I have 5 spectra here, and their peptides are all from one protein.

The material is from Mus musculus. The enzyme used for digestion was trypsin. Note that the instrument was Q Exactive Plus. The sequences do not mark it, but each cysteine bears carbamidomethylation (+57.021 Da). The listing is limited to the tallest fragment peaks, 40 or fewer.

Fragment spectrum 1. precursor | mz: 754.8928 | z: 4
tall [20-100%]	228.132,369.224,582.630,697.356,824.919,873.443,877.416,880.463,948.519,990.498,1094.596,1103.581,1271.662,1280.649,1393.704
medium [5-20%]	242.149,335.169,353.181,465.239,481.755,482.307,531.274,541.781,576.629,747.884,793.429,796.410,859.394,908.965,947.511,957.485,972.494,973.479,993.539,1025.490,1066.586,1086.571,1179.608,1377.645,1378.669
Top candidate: LGAPNGHETLLPAPGPTPSDTLSSSHLPPR 0.99
Peak assignments: 242.149 -> b3, 353.181 -> PGPT internal, 369.224 -> y3, 465.239 -> y13³⁺, 482.307 -> y4, 531.274 -> y15³⁺, 582.630 -> y17³⁺, 697.356 -> y13²⁺, 747.884 -> y14²⁺, 793.429 -> y7, 796.410 -> y15²⁺, 824.919 -> y16²⁺, 859.394 -> b9-H2O, 873.443 -> y17²⁺, 877.416 -> b9, 880.463 -> y8, 908.965 -> y18²⁺, 957.485 -> y19²⁺, 972.494 -> b10-H2O, 973.479 -> b10-NH3, 990.498 -> b10, 993.539 -> y9, 1094.596 -> y10, 1103.581 -> b11, 1271.662 -> b13, 1393.704 -> y13

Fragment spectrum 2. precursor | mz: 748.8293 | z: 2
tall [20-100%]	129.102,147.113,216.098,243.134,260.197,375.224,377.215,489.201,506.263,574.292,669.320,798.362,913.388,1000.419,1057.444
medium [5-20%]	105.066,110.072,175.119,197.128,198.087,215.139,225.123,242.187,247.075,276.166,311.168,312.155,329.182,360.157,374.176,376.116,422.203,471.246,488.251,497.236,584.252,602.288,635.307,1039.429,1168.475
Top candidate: [Gln->pyro-Glu]-QLSQGSDEYETTR 0.99
Peak assignments: 175.119 -> y1, 197.128 -> a2, 198.087 -> SQ-H2O internal, 216.098 -> SQ internal, 225.123 -> b2, 276.166 -> y2, 312.155 -> b3, 329.182 -> LSQ internal, 377.215 -> y3, 422.203 -> b4-H2O, 488.251 -> y4-H2O, 497.236 -> b5, 584.252 -> y10-H2O²⁺, 669.320 -> y5, 798.362 -> y6, 913.388 -> y7, 1000.419 -> y8, 1039.429 -> y9-H2O, 1057.444 -> y9, 1168.475 -> y10-NH3

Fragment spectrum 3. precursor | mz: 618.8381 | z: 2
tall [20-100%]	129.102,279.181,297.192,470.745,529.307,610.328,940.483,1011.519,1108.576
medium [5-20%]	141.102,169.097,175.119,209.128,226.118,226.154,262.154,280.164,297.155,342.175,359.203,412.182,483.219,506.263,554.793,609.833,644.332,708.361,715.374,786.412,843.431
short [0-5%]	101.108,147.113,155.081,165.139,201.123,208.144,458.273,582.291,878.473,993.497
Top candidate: KPAPGAADAVPSR 0.99
Peak assignments: 101.108 -> a1, 141.102 -> PA-CO internal, 155.081 -> PG internal, 169.097 -> PA internal, 175.119 -> y1, 208.144 -> b2-H2O, 209.128 -> b2-NH3, 226.118 -> APG internal, 226.154 -> b2, 262.154 -> y2, 279.181 -> b3-H2O, 280.164 -> b3-NH3, 297.155 -> APGA internal, 297.192 -> b3, 342.175 -> y3-NH3, 359.203 -> y3, 412.182 -> PGAAD internal, 458.273 -> y4, 470.745 -> y10²⁺, 483.219 -> PGAADA internal, 506.263 -> y11²⁺, 529.307 -> y5, 554.793 -> y12²⁺, 609.833 -> precursor-H2O²⁺, 610.328 -> precursor-NH3²⁺, 644.332 -> y6, 708.361 -> b8, 715.374 -> y7, 786.412 -> y8, 843.431 -> y9, 878.473 -> b10, 940.483 -> y10, 1011.519 -> y11, 1108.576 -> y12

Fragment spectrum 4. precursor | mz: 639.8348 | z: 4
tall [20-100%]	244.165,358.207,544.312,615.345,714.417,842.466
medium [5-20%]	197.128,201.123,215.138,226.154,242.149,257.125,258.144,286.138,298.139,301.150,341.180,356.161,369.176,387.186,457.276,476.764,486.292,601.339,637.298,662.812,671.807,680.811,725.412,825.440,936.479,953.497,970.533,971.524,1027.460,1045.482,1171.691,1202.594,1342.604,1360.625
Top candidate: DGLTQADKDTLDSLLQQVASVNPK 0.99
Peak assignments: 197.128 -> LT-H2O internal, 201.123 -> SL internal, 215.138 -> LT internal, 226.154 -> y2-H2O, 242.149 -> LQ internal, 244.165 -> y2, 257.125 -> QQ internal, 258.144 -> a3, 286.138 -> b3, 301.150 -> TQA internal, 341.180 -> y3-NH3, 358.207 -> y3, 369.176 -> b4-H2O, 387.186 -> b4, 457.276 -> y4, 476.764 -> y9-H2O²⁺, 544.312 -> y5, 615.345 -> y6, 637.298 -> b12²⁺, 671.807 -> b13-H2O²⁺, 680.811 -> b13²⁺, 714.417 -> y7, 825.440 -> y8-NH3, 842.466 -> y8, 953.497 -> y9-NH3, 970.533 -> y9, 1027.460 -> b10-H2O, 1045.482 -> b10, 1342.604 -> b13-H2O, 1360.625 -> b13

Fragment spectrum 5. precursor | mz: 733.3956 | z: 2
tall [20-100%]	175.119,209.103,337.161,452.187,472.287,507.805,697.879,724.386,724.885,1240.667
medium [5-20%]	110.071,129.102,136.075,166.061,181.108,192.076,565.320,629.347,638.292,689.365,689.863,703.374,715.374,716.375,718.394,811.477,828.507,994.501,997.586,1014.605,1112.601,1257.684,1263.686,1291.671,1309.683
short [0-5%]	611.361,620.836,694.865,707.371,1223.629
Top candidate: AHQDSVSLRPSIR 0.99
Peak assignments: 110.071 -> imm H, 175.119 -> y1, 181.108 -> a2, 209.103 -> b2, 337.161 -> b3, 452.187 -> b4, 472.287 -> y4, 507.805 -> y9²⁺, 565.320 -> y10²⁺, 611.361 -> y5-NH3, 620.836 -> y11-NH3²⁺, 629.347 -> y11²⁺, 638.292 -> b6, 689.365 -> y12-NH3²⁺, 689.863 -> y12-NH3²⁺ M+1, 697.879 -> y12²⁺, 724.386 -> precursor-H2O²⁺, 724.885 -> precursor-NH3²⁺, 811.477 -> y7-NH3, 828.507 -> y7, 994.501 -> b9, 997.586 -> y9-NH3, 1014.605 -> y9, 1112.601 -> y10-NH3, 1240.667 -> y11-NH3, 1257.684 -> y11, 1263.686 -> a12, 1291.671 -> b12

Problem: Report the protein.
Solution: RNA polymerase II elongation factor ELL (Ell, O08856).

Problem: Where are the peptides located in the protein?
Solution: AHQDSVSLRPSIR (43-55), KPAPGAADAVPSR (164-176), DGLTQADKDTLDSLLQQVASVNPK (229-252), LGAPNGHETLLPAPGPTPSDTLSSSHLPPR (345-374), QLSQGSDEYETTR (540-552).

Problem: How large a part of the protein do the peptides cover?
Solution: 93/602 residues (15%).